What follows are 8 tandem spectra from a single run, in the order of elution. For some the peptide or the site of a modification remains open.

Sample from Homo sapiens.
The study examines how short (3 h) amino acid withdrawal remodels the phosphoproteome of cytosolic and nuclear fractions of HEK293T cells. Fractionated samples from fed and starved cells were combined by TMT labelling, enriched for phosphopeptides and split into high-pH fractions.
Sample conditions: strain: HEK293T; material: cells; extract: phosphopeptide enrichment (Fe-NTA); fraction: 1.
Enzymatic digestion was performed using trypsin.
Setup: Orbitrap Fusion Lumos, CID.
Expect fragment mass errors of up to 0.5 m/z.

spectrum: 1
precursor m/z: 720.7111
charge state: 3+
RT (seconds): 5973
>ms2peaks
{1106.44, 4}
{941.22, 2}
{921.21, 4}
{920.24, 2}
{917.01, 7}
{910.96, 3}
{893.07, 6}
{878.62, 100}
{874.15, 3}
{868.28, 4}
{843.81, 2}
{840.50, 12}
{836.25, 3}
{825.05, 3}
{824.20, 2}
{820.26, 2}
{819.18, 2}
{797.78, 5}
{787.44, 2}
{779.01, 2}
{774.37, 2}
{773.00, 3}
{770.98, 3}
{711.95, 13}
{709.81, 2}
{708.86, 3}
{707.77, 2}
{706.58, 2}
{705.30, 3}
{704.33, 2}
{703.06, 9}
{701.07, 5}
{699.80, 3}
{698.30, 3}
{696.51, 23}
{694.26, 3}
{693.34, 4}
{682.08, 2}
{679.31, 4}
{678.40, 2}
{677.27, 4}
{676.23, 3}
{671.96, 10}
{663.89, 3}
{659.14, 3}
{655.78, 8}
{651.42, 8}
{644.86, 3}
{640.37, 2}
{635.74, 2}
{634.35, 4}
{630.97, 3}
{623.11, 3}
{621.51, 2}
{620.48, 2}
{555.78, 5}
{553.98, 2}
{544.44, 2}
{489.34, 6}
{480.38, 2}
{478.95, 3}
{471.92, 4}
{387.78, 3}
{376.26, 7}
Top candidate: [TMT6plex]-VTNGAFTGEIS[Phospho]PGMIK[TMT6plex] [90%]
Modified residues: a TMT 6/10/11-plex tag on the N-terminus, phosphorylation on S11 and a TMT 6/10/11-plex tag on K16 | Bond coverage: 5 of 15 | Taxon: Homo sapiens
Assigned peaks:
376.26: y1
677.27: y4
1106.44: b9
941.22: y6
774.37: y5
678.40: y4 isotope

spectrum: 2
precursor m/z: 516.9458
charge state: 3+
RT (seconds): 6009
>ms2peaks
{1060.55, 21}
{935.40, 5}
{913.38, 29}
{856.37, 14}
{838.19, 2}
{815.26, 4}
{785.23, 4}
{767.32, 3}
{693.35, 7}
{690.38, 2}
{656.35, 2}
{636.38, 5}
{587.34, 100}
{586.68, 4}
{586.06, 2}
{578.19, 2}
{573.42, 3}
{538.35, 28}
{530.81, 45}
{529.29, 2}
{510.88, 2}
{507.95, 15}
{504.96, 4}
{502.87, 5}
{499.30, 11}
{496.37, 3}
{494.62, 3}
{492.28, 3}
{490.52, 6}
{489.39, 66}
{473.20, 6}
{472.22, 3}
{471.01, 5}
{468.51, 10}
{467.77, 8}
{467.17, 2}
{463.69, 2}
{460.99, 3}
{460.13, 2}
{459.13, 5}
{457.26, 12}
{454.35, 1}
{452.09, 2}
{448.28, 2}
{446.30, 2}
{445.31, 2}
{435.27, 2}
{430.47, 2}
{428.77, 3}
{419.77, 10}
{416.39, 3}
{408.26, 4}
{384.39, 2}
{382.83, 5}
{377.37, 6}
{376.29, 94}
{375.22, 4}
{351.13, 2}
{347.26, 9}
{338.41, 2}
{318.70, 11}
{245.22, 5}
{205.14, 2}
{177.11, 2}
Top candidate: [TMT6plex]-WS[Phospho]TTAGFLK[TMT6plex] [60%]; else [TMT6plex]-WST[Phospho]TAGFLK[TMT6plex] [30%]; else [TMT6plex]-WSTT[Phospho]AGFLK[TMT6plex] [10%]
Same sequence; the site is what is uncertain.
Taxon: Homo sapiens
Assigned peaks, taking the likeliest candidate:
587.34: b8 2+
376.29: y1
489.39: y2
530.81: b7 2+
913.38: b6
538.35: b8-H3PO4 2+
1060.55: b7
856.37: b5
457.26: b6 2+
318.70: y3 2+
419.77: b5-H2O 2+
347.26: y4 2+
693.35: y4
490.52: y2 isotope
377.37: y1 isotope
636.38: y3
382.83: y5 2+
245.22: y2 2+
785.23: b4
408.26: b6-H3PO4 2+
428.77: b5 2+
767.32: b4-H2O
416.39: b1
448.28: b6-H2O 2+

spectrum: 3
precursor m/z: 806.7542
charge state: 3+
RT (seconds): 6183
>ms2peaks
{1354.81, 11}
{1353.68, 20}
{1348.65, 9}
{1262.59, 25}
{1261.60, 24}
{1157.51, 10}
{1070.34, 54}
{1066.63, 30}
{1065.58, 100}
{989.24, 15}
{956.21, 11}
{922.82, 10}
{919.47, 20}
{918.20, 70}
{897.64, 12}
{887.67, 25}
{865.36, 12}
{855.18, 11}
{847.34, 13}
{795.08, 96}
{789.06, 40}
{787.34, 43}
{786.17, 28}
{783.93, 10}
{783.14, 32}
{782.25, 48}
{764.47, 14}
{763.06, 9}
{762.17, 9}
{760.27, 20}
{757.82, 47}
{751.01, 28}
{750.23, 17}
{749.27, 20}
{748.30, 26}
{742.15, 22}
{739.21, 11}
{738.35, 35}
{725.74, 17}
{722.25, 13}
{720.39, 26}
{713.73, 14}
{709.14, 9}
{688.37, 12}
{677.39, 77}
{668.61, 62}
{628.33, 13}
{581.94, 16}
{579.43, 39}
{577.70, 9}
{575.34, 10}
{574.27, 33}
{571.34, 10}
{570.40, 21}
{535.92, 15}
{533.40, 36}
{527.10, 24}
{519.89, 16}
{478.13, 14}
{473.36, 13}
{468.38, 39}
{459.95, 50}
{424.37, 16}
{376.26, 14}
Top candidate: [TMT6plex]-GNISFVAFPVSNTNS[Phospho]PTK[TMT6plex] [98%]
Modified residues: a TMT 6/10/11-plex tag on the N-terminus, phosphorylation on S15 and a TMT 6/10/11-plex tag on K18 | Bond coverage: 10 of 17 | Taxon: Homo sapiens
Assigned peaks:
1065.58: b8
677.39: y10 2+
1070.34: y7
782.25: b13 2+
574.27: y3
751.01: y11 2+
748.30: b5
1261.60: b10
1353.68: y10
581.94: b9 2+
376.26: y1
847.34: b6
855.18: y5
1354.81: y10 isotope
575.34: y3 isotope
1157.51: y8
1348.65: b11

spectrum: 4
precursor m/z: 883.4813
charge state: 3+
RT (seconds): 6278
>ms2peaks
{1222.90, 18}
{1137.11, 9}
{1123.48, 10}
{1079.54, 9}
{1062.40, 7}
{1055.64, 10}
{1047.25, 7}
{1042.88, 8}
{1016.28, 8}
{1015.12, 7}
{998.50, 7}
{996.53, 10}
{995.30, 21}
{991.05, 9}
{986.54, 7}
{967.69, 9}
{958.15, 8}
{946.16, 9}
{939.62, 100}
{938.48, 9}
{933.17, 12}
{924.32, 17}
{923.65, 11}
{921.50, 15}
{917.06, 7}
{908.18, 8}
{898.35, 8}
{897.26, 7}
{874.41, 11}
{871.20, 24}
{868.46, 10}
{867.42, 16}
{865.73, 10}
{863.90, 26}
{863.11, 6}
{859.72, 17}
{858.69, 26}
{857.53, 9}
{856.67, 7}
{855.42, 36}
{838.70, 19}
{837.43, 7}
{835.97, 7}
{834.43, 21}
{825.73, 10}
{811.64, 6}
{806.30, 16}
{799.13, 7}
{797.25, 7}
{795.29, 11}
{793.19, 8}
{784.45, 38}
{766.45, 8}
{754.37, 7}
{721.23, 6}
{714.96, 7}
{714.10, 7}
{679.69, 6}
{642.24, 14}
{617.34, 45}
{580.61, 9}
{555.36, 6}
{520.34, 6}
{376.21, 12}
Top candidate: [TMT6plex]-VLLSPSIPSVGQDQTLS[Phospho]PGSK[TMT6plex] [98%]
Modified residues: a TMT 6/10/11-plex tag on the N-terminus, phosphorylation on S17 and a TMT 6/10/11-plex tag on K21 | Bond coverage: 10 of 20 | Taxon: Homo sapiens
Assigned peaks:
939.62: b7
617.34: y4
784.45: y5
855.42: y14 2+
1222.90: b10
867.42: b15-H2O 2+
921.50: b7-H2O
642.24: b4
933.17: b16 2+
376.21: y1
1123.48: b9
967.69: b17-H3PO4 2+
1137.11: b20 2+
714.10: y11 2+
897.26: y6
754.37: y12-H2O 2+
555.36: b3
863.11: y15-H3PO4 2+
520.34: y3

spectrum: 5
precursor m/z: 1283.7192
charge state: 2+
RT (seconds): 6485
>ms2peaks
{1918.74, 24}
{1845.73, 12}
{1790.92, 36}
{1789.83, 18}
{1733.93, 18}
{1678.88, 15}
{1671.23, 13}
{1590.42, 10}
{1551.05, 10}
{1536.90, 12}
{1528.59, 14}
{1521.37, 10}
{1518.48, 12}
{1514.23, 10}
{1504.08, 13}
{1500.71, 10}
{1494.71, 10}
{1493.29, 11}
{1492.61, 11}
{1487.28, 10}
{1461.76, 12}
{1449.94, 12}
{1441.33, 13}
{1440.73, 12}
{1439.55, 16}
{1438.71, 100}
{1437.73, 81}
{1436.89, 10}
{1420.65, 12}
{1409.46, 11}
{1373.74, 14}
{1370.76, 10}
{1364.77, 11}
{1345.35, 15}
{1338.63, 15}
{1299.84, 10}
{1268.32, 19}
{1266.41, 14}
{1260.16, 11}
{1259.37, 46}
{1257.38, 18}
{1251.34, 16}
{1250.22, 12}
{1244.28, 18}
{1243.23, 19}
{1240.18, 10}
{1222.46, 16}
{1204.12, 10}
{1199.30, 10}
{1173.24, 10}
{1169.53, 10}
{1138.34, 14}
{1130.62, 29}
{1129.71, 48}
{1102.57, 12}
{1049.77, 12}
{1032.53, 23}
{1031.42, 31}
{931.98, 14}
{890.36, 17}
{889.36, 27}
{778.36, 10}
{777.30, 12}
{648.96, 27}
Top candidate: [TMT6plex]-GS[Phospho]PLLGPVVPGPSPIPSVTEK[TMT6plex] [90%]
Modified residues: a TMT 6/10/11-plex tag on the N-terminus, phosphorylation on S2 and a TMT 6/10/11-plex tag on K21 | Bond coverage: 4 of 20 | Taxon: Homo sapiens
Assigned peaks:
1437.73: y12
1129.71: b9
1031.42: b9-H3PO4
1130.62: b9 isotope
889.36: y6
1032.53: b9-H3PO4 isotope
1789.83: y16
890.36: y6 isotope
777.30: b5
1420.65: y12-NH3
1536.90: y13
1169.53: y9-NH3

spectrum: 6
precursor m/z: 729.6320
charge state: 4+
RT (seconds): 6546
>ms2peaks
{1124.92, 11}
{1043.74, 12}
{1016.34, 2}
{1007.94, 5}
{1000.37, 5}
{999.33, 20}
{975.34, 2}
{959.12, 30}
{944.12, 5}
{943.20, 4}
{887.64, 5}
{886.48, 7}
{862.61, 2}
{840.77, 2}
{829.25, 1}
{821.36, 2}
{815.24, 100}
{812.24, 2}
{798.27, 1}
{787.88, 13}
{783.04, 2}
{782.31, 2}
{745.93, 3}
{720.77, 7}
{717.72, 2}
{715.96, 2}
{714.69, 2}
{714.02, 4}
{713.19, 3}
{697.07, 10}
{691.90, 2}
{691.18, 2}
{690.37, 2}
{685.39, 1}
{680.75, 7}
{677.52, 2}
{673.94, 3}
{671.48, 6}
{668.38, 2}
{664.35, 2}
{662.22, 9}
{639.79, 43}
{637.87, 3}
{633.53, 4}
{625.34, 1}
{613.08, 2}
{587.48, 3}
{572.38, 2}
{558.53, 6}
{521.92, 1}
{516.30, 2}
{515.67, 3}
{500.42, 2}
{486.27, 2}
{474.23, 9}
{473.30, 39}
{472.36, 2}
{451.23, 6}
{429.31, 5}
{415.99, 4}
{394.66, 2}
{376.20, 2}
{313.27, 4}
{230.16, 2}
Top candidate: [TMT6plex]-STS[Phospho]PFGIPEEASEMLEAK[TMT6plex]PK[TMT6plex] [80%]; else [TMT6plex]-S[Phospho]TSPFGIPEEASEMLEAK[TMT6plex]PK[TMT6plex] [10%]; else [TMT6plex]-ST[Phospho]SPFGIPEEASEMLEAK[TMT6plex]PK[TMT6plex] [10%]
Same sequence; the site is what is uncertain.
Taxon: Homo sapiens
Assigned peaks, taking the likeliest candidate:
639.79: y13 3+
473.30: y2
959.12: y13 2+ or b16-H3PO4 2+
999.33: b7
1043.74: b17 2+
474.23: y2 isotope
886.48: b6
1007.94: b16 2+
887.64: b6 isotope
1000.37: b7 isotope
415.99: y3 2+
745.93: y9 2+
637.87: y7 2+

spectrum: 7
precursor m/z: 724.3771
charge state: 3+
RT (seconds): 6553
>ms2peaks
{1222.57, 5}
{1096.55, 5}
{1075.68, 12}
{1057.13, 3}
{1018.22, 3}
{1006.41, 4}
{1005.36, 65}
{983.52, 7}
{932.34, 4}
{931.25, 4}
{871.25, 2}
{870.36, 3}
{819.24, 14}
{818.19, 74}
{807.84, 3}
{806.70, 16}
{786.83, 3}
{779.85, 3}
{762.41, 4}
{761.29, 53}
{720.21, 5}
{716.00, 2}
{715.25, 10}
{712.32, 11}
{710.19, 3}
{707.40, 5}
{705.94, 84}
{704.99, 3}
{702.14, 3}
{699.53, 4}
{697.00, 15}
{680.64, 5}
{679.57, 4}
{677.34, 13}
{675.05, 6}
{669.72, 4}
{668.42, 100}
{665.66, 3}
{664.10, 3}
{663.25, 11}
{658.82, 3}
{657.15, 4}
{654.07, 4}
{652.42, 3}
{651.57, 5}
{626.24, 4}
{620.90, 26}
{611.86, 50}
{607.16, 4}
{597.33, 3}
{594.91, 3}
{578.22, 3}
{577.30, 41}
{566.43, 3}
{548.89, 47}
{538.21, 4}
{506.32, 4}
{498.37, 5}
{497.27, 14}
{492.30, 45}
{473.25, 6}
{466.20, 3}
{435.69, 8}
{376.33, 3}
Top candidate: [TMT6plex]-GPGGPFQLLGSLGPS[Phospho]PGPAR [99%]
Modified residues: a TMT 6/10/11-plex tag on the N-terminus and phosphorylation on S15 | Bond coverage: 8 of 19 | Taxon: Homo sapiens
Assigned peaks:
668.42: b12-H2O 2+
705.94: b13 2+
818.19: y8
761.29: y7
611.86: b11-H2O 2+
548.89: b9 2+
492.30: b8 2+
577.30: b10 2+ or b5-H2O
620.90: b11 2+
697.00: b13-H2O 2+
497.27: y5
819.24: y8 isotope
677.34: b12 2+
663.25: y7-H3PO4
715.25: y14 2+
983.52: b8
1096.55: b9
762.41: y7 isotope
538.21: y11 2+
870.36: b7
594.91: y12 2+
664.10: y7-H3PO4 isotope
466.20: y9 2+
871.25: b7 isotope

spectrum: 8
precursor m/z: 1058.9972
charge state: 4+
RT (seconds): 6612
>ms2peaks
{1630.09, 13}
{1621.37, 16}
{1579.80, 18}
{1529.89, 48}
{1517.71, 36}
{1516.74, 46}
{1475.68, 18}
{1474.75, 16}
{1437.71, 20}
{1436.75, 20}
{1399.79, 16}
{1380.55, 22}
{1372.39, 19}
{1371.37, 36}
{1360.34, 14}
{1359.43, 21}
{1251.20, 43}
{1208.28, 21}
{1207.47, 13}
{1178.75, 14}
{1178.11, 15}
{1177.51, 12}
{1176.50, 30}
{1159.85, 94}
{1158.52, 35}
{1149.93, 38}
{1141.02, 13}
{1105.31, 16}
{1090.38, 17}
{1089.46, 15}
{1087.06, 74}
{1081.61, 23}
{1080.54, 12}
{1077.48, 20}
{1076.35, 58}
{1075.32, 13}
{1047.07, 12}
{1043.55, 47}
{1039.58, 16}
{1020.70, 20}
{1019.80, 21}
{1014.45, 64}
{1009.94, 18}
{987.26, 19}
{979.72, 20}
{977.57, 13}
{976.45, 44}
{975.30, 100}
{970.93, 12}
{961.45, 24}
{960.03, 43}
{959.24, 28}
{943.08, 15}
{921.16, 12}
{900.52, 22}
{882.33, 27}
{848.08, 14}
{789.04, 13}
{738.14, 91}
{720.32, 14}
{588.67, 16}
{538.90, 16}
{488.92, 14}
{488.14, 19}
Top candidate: [TMT6plex]-QTQFGGLNTPYPGGLNT[Phospho]PYPGGMTPGLMTPGTGELDMR [60%]; else [TMT6plex]-QTQFGGLNTPY[Phospho]PGGLNTPYPGGMTPGLMTPGTGELDMR [10%]; else [TMT6plex]-QTQFGGLNTPYPGGLNTPY[Phospho]PGGMTPGLMTPGTGELDMR [10%]
Same sequence; the site is what is uncertain.
Assigned peaks, taking the likeliest candidate:
975.30: y9
1076.35: y10
1516.74: b12-NH3
976.45: y9 isotope
1517.71: b12-NH3 isotope
1371.37: b24-H2O 2+
1176.50: b9
959.24: y19 2+
882.33: y17 2+
961.45: b7
1380.55: b24 2+
1077.48: y10 isotope
1436.75: b11
1437.71: b11 isotope
488.14: y9 2+
1475.68: y14 isotope
1579.80: y30 2+
1474.75: y14
1089.46: y21 2+
720.32: y6
1207.47: y11
1075.32: b8
1630.09: b29 2+
1177.51: b9 isotope
1080.54: y21-H2O 2+